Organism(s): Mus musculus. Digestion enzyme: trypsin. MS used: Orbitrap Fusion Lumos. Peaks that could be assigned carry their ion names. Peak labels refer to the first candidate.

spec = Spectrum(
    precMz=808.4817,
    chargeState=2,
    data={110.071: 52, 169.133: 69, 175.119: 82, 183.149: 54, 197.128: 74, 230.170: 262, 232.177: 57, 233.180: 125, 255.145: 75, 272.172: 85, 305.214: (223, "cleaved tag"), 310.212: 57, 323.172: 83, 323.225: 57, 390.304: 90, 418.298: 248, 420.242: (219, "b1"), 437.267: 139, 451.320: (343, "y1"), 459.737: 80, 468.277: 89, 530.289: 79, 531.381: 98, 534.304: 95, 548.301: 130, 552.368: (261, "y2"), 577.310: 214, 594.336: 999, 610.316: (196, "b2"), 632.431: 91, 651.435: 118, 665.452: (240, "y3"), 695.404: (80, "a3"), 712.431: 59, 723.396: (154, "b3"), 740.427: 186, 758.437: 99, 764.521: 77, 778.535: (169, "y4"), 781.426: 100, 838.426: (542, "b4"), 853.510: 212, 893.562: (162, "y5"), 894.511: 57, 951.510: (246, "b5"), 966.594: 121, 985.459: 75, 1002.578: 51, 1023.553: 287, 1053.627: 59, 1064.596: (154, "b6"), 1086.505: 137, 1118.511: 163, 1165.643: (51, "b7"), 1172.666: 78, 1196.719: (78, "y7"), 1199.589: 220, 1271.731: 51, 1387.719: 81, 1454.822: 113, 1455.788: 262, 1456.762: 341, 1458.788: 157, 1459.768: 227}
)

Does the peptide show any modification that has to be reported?
Modified: yes (a TMTpro tag on the N-terminus, oxidation to kynurenine on W2 and a TMTpro tag on K8).

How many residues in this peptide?
Peptide length = 8 residues.

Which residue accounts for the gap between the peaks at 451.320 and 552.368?
That is a gap of 101.048, so it matches threonine (T) (residue mass 101.048).

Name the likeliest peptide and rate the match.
{"[+304.2071]-DW[+3.9949]IDILTK[+304.2071]": "90%"}